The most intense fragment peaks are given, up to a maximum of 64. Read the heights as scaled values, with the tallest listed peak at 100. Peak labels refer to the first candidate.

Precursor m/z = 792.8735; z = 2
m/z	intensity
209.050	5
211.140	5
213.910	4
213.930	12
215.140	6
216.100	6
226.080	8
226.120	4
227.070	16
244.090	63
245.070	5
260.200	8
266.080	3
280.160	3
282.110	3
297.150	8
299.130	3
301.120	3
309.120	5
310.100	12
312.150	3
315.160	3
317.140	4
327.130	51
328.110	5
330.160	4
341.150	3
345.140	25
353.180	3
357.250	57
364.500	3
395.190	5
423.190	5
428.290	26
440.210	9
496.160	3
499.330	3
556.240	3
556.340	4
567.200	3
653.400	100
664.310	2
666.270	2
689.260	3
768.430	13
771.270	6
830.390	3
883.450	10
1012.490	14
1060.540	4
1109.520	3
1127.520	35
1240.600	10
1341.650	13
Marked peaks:
y2	260.200
y3	357.250
y4	428.290
y5	499.330
y6	556.340
y7	653.400
y8	768.430
y9	883.450
y10	1012.490
y11	1127.520
y12	1240.600
y13	1341.650
b2	244.090
b3	345.140
y11-H2O	1109.520
b2-H2O	226.080
b2-NH3	227.070
b3-H2O	327.130
b3-NH3	328.110
b4-H2O	440.210
a2	216.100
a3	317.140
int TL	215.140
int PGA	226.120
Leading candidate: DQTLDEDDPGAAPLK
Estimated probability: 99%
Runners-up: none found
Mods: none; Chemical formula: C66H105N17O28; Calculated monoisotopic mass: 1583.7315 Da; Explained intensity: 79%; Neutral mass: 1583.732 Da; Peptide ends: one end was not made by the enzyme; Order taken from the database: D1-Q2, L14-K15

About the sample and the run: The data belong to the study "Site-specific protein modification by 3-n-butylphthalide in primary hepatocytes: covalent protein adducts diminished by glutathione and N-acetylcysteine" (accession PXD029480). The sample under study is from Rattus norvegicus. Enzyme used for proteolysis: trypsin. Measurements were performed with Q Exactive HF-X as the instrument.